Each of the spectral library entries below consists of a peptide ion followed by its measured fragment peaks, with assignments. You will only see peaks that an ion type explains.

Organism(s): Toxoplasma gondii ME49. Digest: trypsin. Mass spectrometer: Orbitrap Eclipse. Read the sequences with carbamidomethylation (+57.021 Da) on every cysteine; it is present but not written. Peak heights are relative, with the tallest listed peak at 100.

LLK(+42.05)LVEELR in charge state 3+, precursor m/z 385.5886
mz 84.044 intensity 4 imm E-18
mz 86.096 intensity 65 imm L/I
mz 102.055 intensity 4 imm E
mz 158.092 intensity 14 y1-17
mz 175.119 intensity 49 y1
mz 199.162 intensity 13 b3^2
mz 199.181 intensity 19 a2
mz 227.175 intensity 6 b2
mz 229.118 intensity 4 internal VE
mz 241.082 intensity 4 internal EE-18
mz 256.238 intensity 4 internal LK(+42.05)-28
mz 259.093 intensity 6 internal EE
mz 271.177 intensity 16 y2-17
mz 284.234 intensity 10 internal LK(+42.05)
mz 288.203 intensity 78 y2
mz 369.323 intensity 19 a3
mz 397.318 intensity 41 b3
mz 399.235 intensity 6 y3-18
mz 417.246 intensity 23 y3
mz 464.795 intensity 13 y7^2
mz 482.407 intensity 36 a4
mz 496.386 intensity 12 internal LK(+42.05)LV
mz 510.401 intensity 19 b4
mz 512.332 intensity 16 y8-18^2
mz 521.338 intensity 100 y8^2
mz 528.278 intensity 16 y4-18
mz 546.288 intensity 85 y4
mz 581.474 intensity 9 a5
mz 609.471 intensity 6 b5
mz 645.356 intensity 23 y5
mz 758.441 intensity 18 y6
mz 839.560 intensity 5 a7
mz 867.560 intensity 7 b7
Confidence: 90%